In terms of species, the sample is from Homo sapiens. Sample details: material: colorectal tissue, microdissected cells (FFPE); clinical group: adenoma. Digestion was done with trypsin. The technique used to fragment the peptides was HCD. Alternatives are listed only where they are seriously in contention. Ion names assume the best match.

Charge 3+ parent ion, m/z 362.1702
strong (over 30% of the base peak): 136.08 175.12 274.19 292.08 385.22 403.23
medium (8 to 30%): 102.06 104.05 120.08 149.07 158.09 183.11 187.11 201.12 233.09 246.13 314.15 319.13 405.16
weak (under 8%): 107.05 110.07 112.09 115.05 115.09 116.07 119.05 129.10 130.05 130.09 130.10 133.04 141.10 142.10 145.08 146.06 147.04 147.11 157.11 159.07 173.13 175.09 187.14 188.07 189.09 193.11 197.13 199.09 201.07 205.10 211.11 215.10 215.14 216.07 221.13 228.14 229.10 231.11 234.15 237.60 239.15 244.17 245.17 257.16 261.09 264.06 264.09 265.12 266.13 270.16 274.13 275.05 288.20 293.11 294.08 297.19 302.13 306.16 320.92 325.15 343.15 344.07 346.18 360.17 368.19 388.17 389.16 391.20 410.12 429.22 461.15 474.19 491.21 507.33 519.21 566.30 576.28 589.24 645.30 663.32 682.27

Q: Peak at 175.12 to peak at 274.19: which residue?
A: Subtraction gives 99.07, which matches the residue mass of valine (V) (99.07).

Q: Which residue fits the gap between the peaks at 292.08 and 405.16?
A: The difference is 113.08, which corresponds to leucine or isoleucine (L/I), residue mass 113.08.

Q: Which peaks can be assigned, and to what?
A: y1 +R at 175.12, y2 +V at 274.19, y3 +E at 403.23, y4 +Y at 566.30, b2 +MC(+57.02) at 292.08, b3 +L at 405.16, b4 +N at 519.21, b5 +Y at 682.27, y1-H2O at 157.11, y1-NH3 at 158.09, y2-NH3 at 257.16, y3-H2O at 385.22, y3-H2O++ at 193.11, a2 at 264.09, a4 at 491.21, LN internal at 228.14, C(+57.02)L-CO internal at 246.13, YE-CO internal at 265.12, C(+57.02)L internal at 274.13, YE internal at 293.11, C(+57.02)LN internal at 388.17, LNY internal at 391.20, imm E at 102.06, imm M at 104.05, imm R-NH3 at 112.09, imm C(cam) at 133.04, imm Y at 136.08

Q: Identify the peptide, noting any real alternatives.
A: MC(+57.02)LNYEVR
Probability correct: 99%

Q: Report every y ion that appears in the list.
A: y1, y2, y3 and y4.